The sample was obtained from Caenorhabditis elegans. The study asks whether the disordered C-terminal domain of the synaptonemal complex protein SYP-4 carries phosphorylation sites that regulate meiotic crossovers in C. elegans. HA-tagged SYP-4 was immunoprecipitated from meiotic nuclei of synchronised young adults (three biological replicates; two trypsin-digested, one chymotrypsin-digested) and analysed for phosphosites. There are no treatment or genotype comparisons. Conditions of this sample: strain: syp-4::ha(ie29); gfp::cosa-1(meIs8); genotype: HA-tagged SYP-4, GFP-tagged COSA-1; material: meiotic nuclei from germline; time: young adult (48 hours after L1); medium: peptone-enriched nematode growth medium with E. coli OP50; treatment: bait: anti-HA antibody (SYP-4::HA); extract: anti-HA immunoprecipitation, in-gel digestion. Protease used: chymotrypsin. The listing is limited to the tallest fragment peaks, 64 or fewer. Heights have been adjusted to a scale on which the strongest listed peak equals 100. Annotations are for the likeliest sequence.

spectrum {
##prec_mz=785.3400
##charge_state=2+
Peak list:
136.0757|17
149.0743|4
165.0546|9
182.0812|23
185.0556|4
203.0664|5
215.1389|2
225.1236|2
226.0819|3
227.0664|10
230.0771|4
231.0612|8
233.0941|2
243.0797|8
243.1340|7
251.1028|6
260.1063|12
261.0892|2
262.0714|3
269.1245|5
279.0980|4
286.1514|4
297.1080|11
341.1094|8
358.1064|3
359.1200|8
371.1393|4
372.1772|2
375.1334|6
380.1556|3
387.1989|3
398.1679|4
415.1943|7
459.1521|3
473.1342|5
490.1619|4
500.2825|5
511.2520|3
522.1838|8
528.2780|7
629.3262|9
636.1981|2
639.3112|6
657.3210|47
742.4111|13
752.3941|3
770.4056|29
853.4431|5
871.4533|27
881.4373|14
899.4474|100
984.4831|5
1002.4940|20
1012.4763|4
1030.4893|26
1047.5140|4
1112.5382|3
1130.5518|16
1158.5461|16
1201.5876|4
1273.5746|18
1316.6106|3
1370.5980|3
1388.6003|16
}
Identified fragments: y(1) 182.0812; y(2) 297.1080; b(2) 286.1514; b(3) 415.1943; b(4) 528.2780; b(5) 657.3210; b(6) 770.4056; b(7) 899.4474; b(8) 1030.4893; b(9) 1158.5461; b(10) 1273.5746; b(11) 1388.6003; y(2)-H2O 279.0980; y(4)-H2O 522.1838; b(2)-NH3 269.1245; b(3)-NH3 398.1679; b(4)-NH3 511.2520; b(5)-H2O 639.3112; b(6)-H2O 752.3941; b(7)-H2O 881.4373; b(8)-H2O 1012.4763; b(11)-H2O 1370.5980; a(3) 387.1989; a(4) 500.2825; a(5) 629.3262; a(6) 742.4111; a(7) 871.4533; a(8) 1002.4940; a(9) 1130.5518; int. DD-CO 203.0664; int. EI-CO 215.1389; int. EI-H2O 225.1236; int. DD 231.0612; int. EM-CO 233.0941; int. EM-H2O 243.0797; int. EI 243.1340; int. MQ 260.1063; int. EM 261.0892; int. QDD 359.1200; int. EIE 372.1772; int. MQD 375.1334; int. MQDD 490.1619; immonium Y 136.0757
Best candidate: EREIELEMQDDY
Confidence in the match: high, 99%
Modified residues: none
Chemical formula: C65H100N16O27S
Mass error: -0.6 ppm
Bonds covered: 10 of 11
Protein: Nucleolar GTP-binding protein 1 (nog-1, O44411)
Organism: Caenorhabditis elegans
Neutral mass: 1568.665 Da